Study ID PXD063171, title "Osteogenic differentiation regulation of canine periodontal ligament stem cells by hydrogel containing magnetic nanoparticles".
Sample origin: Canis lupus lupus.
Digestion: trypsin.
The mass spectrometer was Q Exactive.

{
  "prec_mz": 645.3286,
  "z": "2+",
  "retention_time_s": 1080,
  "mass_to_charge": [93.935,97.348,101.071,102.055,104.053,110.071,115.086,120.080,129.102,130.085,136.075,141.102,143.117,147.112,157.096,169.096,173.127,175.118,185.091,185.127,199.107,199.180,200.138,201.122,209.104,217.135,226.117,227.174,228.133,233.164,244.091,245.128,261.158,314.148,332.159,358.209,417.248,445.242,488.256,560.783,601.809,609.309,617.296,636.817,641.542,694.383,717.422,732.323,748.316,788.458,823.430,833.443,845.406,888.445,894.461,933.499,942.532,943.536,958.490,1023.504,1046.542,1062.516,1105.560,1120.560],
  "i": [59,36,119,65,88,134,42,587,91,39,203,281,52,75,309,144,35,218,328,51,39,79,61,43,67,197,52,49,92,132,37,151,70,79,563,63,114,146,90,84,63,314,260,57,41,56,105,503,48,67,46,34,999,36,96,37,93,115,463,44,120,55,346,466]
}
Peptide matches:
1. SPFILDENQAR (secure)
PTMs: none; Chemical formula: C56H88N16O19; Calculated monoisotopic mass: 1288.6412 Da; Matched intensity: 63%; Residues the ladder does not order: N8-A10
Peak labels: y(7) (845.406), F immonium (120.080), b(3) (332.159), y(6) (732.323), y(8) (958.490), y(9) (1105.560), b(2) (185.091), a(2) (157.096), y(5) (617.296), y(1) (175.118), internal PF-CO (217.135), internal PF (245.128), b(4) (445.242), internal FI-CO (233.164), Q immonium (101.071), a(4) (417.248), y(4) (488.256), internal IL-CO (199.180), b(3)-H2O (314.148), internal FI (261.158), E immonium (102.055), y(10)^2 (601.809), internal PFI (358.209), parent-NH3^2 (636.817), internal IL (227.174), internal EN (244.091)